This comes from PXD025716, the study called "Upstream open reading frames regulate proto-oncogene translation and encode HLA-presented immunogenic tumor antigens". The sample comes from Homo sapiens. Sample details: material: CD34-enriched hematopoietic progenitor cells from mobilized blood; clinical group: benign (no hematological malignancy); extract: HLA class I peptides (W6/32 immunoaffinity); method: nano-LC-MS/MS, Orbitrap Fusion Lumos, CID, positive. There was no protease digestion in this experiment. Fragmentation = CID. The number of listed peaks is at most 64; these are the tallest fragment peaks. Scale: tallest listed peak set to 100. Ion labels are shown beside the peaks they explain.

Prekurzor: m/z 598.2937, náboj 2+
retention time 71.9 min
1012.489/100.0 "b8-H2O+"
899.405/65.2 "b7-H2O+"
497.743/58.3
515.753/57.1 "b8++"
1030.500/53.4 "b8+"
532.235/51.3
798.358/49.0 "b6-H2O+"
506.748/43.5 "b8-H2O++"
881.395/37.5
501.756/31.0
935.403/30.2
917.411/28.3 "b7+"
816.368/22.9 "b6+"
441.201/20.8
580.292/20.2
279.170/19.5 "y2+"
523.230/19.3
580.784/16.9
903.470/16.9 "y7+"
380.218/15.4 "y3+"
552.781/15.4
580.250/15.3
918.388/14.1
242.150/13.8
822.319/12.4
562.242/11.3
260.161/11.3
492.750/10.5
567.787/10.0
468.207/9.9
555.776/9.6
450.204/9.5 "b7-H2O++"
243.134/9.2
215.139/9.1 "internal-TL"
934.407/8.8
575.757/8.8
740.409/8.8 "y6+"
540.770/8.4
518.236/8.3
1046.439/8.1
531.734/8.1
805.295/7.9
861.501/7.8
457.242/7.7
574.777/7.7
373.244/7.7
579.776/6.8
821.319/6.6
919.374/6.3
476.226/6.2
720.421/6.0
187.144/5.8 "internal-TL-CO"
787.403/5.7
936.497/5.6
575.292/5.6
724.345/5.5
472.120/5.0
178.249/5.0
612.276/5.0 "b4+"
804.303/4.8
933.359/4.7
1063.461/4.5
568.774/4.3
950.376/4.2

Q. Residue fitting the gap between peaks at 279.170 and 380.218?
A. Peak-to-peak difference 101.048; matches threonine (T), residue mass 101.048.

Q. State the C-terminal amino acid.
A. Residue: phenylalanine (F).

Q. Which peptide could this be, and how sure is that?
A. EYYRGFTLF
Posterior probability: 0.99

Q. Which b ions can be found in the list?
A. b4, b6, b7 and b8.

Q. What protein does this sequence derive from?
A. Dual specificity protein kinase CLK3 (CLK3, P49761), residues 366 to 374.

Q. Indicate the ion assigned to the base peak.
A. m/z 1012.489 = b8-H2O+; the first 8 residues (EYYRGFTL), charge 1+ after loss of water.

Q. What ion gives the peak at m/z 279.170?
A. Ion y2+ is the peak at m/z 279.170: the last 2 residues (LF), charge 1+.